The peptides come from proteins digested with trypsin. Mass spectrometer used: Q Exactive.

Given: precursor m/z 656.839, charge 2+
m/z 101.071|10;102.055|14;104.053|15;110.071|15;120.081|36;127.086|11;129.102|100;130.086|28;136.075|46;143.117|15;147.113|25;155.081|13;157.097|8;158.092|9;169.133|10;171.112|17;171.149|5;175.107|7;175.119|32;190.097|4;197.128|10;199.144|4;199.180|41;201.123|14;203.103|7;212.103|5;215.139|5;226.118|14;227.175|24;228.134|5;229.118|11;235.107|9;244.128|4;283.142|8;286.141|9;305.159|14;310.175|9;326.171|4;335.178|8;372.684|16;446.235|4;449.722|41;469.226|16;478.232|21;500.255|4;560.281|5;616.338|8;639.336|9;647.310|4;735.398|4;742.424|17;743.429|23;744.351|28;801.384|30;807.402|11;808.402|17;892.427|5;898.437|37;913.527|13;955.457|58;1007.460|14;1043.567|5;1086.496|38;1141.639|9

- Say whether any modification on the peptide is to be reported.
  Modifications to report: none.

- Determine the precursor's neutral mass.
  1311.663 Da [(m/z − 1.00728) × 2].

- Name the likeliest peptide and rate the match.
    LLMGPGPSNSSPR	very high

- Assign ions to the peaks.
  175.119 y1, 446.235 y4, 560.281 y5, 647.310 y6, 372.684 y7(2+), 801.384 y8, 898.437 y9, 449.722 y9(2+), 955.457 y10, 478.232 y10(2+), 1086.496 y11, 227.175 b2, 158.092 y1-17, 469.226 y10-18(2+), 199.180 a2, 212.103 int. GPG, 104.053 immonium M

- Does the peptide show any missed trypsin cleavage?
  Zero missed sites.

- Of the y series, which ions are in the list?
  y1, y4, y5, y6, y7, y8, y9, y10 and y11.

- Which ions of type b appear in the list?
  b2.

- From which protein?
  AGXT (MEDL_35638, A0A8S3SLZ8), residues 21 to 33.